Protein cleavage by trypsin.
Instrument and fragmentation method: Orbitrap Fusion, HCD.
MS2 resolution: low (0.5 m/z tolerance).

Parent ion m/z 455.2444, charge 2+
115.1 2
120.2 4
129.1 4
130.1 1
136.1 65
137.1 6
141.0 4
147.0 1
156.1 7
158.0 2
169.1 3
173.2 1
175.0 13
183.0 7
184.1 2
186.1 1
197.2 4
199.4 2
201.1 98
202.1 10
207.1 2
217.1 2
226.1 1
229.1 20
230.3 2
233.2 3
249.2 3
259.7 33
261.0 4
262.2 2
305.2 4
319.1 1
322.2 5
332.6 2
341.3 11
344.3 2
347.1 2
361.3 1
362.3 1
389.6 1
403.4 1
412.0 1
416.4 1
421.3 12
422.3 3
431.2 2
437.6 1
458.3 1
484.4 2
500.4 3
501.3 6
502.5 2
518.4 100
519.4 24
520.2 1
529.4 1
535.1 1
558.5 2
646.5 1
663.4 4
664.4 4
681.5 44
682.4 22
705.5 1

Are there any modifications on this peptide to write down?
No.

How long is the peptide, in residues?
Residues: 7.

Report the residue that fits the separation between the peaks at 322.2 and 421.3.
It works out to 99.1, which fits valine (V) (residue mass 99.1).

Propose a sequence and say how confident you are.
DIYPVFR (99%)

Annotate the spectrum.
  120.2 Imm-F
  136.1 Imm-Y
  175.0 y1
  201.1 a2
  229.1 b2
  259.7 y4++
  305.2 y2-NH3
  322.2 y2
  341.3 y5++
  421.3 y3
  422.3 y3 13C
  500.4 y4-H2O
  501.3 y4-NH3
  502.5 y4-NH3 13C
  518.4 y4
  519.4 y4 13C
  663.4 y5-H2O
  664.4 y5-NH3
  681.5 y5
  682.4 y5 13C